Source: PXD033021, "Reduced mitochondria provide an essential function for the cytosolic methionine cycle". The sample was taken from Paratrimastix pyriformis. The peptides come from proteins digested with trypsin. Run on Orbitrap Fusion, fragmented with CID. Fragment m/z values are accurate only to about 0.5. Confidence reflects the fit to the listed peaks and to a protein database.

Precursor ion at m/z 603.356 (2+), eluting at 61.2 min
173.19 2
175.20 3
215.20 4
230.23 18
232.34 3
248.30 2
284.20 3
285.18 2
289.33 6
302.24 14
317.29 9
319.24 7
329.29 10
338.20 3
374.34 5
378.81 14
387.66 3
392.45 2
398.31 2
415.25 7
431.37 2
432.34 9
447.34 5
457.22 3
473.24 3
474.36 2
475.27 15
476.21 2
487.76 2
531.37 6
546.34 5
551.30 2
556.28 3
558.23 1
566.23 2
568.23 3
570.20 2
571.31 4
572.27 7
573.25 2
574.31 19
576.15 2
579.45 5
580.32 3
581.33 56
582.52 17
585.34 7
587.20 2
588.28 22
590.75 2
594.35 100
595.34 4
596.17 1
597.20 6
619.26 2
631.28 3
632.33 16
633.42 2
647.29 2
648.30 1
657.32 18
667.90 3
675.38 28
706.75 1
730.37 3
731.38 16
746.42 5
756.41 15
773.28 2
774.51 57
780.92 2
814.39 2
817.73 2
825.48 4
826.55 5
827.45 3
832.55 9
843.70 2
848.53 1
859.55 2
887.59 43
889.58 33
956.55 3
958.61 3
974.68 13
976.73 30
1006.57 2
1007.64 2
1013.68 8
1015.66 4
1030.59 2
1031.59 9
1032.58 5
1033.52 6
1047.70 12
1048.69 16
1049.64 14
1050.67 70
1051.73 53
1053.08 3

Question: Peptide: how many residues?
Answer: 10 amino acid residues.

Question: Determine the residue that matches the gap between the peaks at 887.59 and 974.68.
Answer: The step is 87.09; serine (S) has residue mass 87.03 and matches it.

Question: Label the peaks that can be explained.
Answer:
| m/z | ion |
|---|---|
| 175.20 | y1 |
| 232.34 | y2 |
| 319.24 | y3 |
| 432.34 | y4 |
| 531.37 | y5 |
| 632.33 | y6 |
| 731.38 | y7 |
| 832.55 | y8 |
| 889.58 | y9 |
| 317.29 | b1 |
| 374.34 | b2 |
| 475.27 | b3 |
| 574.31 | b4 |
| 675.38 | b5 |
| 774.51 | b6 |
| 887.59 | b7 |
| 974.68 | b8 |
| 1031.59 | b9 |
| 215.20 | y2-NH3 |
| 302.24 | y3-NH3 |
| 415.25 | y4-NH3 |
| 457.22 | b3-H2O |
| 556.28 | b4-H2O |
| 657.32 | b5-H2O |
| 756.41 | b6-H2O |
| 956.55 | b8-H2O |
| 1013.68 | b9-H2O |
| 289.33 | a1 |
| 447.34 | a3 |
| 546.34 | a4 |
| 746.42 | a6 |
| 594.35 | precursor-H2O²⁺ |
| 476.21 | b3 isotope |
| 633.42 | y6 isotope |
| 1032.58 | b9 isotope |

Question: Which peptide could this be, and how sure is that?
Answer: [TMT6plex]-SGTVTVISGR
Estimated confidence: high
Close rivals: nothing close

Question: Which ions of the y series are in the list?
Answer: y1, y2, y3, y4, y5, y6, y7, y8 and y9.

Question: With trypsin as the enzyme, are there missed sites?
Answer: None were missed.

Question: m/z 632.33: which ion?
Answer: m/z 632.33 is assigned as y6, that is, the last 6 residues (TVISGR), charge 1+.